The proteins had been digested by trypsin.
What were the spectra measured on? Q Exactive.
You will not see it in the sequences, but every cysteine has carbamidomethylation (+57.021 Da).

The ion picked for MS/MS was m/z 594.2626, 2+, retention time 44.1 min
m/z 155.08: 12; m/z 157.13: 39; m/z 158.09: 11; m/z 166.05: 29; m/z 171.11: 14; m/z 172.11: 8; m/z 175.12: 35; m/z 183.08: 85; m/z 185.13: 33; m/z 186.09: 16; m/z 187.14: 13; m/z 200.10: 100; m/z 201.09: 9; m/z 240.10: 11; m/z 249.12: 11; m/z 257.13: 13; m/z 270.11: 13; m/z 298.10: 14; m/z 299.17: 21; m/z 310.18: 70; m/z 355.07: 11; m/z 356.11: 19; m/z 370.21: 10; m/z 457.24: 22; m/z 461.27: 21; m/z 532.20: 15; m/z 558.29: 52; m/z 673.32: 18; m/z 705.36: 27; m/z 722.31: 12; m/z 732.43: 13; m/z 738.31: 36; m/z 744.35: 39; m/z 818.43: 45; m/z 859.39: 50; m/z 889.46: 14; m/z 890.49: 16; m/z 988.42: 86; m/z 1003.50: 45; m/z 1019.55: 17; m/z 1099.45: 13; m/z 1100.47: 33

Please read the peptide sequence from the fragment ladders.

Neutral mass 1186.511 Da (precursor m/z 594.2626, 2+).

Reading from the C-terminal end, the y series starts at water plus a proton (19.018):
y2 310.18: +291.16 = a gap that fits K + Y (order open)
y3 457.24: +147.06 = F
y4 558.29: +101.05 = T
y5 673.32: +115.03 = D
y6 744.35: +71.03 = A
y7 859.39: +115.04 = D
y8 988.42: +129.03 = E
Intact peptide (MH+) less the final y ion: 199.10 = a gap that fits A + Q (order open)

The steps fix <gap 199.10>EDADTF<gap 291.16>, where a mass stands for residues that they leave open.

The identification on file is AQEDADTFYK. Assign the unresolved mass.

- AQ: calculated 199.096, observed 199.10
- YK: calculated 291.158, observed 291.16
Whole peptide: calculated 1186.514 Da, measured 1186.511.

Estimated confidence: firm, 99%
Ions assigned: 200.10 b2 | 988.42 y8 | 183.08 b2-NH3 | 310.18 y2 | 558.29 y4 | 859.39 y7 | 744.35 y6 | 457.24 y3 | 673.32 y5 | 1099.45 y9-NH3 | 249.12 TF internal | 172.11 a2